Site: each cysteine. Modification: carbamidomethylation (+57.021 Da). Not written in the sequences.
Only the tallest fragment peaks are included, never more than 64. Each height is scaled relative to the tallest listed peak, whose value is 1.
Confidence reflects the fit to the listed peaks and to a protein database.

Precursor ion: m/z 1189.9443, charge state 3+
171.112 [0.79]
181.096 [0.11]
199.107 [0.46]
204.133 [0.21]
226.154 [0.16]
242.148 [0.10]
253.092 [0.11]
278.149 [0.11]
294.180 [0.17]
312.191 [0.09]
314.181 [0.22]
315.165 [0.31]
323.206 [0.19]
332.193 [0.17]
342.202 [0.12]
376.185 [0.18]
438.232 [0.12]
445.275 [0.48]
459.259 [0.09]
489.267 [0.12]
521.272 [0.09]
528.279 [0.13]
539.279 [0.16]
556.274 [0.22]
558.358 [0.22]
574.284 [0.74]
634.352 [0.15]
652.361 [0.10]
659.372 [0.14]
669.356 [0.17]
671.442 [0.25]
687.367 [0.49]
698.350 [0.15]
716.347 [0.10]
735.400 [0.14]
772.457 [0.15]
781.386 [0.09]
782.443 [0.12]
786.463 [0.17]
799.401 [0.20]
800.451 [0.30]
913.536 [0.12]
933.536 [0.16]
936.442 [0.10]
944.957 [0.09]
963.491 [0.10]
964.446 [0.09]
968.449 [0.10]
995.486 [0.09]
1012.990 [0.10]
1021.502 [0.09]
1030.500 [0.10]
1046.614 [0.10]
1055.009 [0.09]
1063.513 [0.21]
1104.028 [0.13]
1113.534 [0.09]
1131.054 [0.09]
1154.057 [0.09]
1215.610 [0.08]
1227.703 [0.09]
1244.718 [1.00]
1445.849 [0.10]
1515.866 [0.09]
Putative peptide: TPPKDIM[Oxidation]PM[Oxidation]SIHDLGNSSVATVPTLFDLILQGK
ID confidence: strong
Modified residues: oxidation on M7 and oxidation on M9
Theoretical neutral mass: 3566.8364 Da
Intensity explained: 75%
Species: Flavobacterium johnsoniae
Stretches of unproven order: T1-P2, P3-D5, P8-V19, A20-V22, P23-T24, G32-K33
Fragment ions:
y2 204.133
y3 332.193
y4 445.275
y5 558.358
y6 671.442
y7 786.463
y8 933.536
y9 1046.614
y11 1244.718
y14 1515.866
b2 199.107
b5 539.279
b6 652.361
b7 799.401
y3-H2O 314.181
y3-NH3 315.165
b2-H2O 181.096
b3-H2O 278.149
b5-H2O 521.272
b6-H2O 634.352
b7-CH4SO 735.400
b7-H2O 781.386
b18-H2O++ 968.449
b21-H2O++ 1104.028
b22-NH3++ 1154.057
a2 171.112
int(PK) 226.154
int(LQ) 242.148
int(HD) 253.092
int(PTL-H2O) 294.180
int(PTL) 312.191
int(PPK) 323.206
int(DLI) 342.202
int(LFD) 376.185
int(PPKD) 438.232
int(PTLF) 459.259
int(LFDL) 489.267
int(PTLFD) 574.284
int(PTLFDL) 687.367
int(PPKDIM[Oxidation]) 698.350

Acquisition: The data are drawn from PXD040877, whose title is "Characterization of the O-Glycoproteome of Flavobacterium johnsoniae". Origin (species): Flavobacterium johnsoniae UW101. The sample: strain: UW101; material: soluble fraction; extract: SDS-PAGE gel bands, trypsin digest. The protease used was trypsin. Acquisition instrument: Orbitrap Fusion Lumos.